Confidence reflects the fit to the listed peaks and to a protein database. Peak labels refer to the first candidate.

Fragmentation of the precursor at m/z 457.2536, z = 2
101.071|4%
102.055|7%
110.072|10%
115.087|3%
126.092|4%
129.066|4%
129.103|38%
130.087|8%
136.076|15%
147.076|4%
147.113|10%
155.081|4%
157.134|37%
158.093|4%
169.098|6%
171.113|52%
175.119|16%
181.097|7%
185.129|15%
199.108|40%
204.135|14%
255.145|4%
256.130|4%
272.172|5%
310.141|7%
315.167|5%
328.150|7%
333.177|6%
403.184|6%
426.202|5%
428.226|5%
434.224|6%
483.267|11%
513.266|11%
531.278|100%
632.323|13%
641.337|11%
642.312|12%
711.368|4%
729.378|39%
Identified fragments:
147.113 y1
204.135 y2
333.177 y3
434.224 y4
531.278 y5
632.323 y6
729.378 y7
185.129 b2
129.103 y1-H2O
130.087 y1-NH3
315.167 y3-H2O
513.266 y5-H2O
711.368 y7-H2O
157.134 a2
169.098 internal AP
171.113 internal PT-CO
181.097 internal PT-H2O
199.108 internal PT
310.141 internal PTE-H2O
328.150 internal PTE
102.055 imm. E
Proposed peptides:
1. LAPTPTEGK - 99%
Elemental formula: C40H68N10O14 | Monoisotopic mass: 912.4916 Da | Precursor mass error: +1.1 ppm | Explained intensity: 77% | Protein's organism: Homo sapiens | Neutral mass: 912.493 Da | Order not shown by the fragments: L1-A2

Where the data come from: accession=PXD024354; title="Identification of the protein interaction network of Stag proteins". Biological source: Homo sapiens. The sample: strain: HCT116 RAD21-mAID-mClover OsTIR1; material: chromatin-bound protein immunoprecipitate. Protein cleavage by trypsin. The experiment used Q Exactive as its mass spectrometer. Peaks come from MaxQuant's processed lists, in which most multiply charged fragments are given as 1+.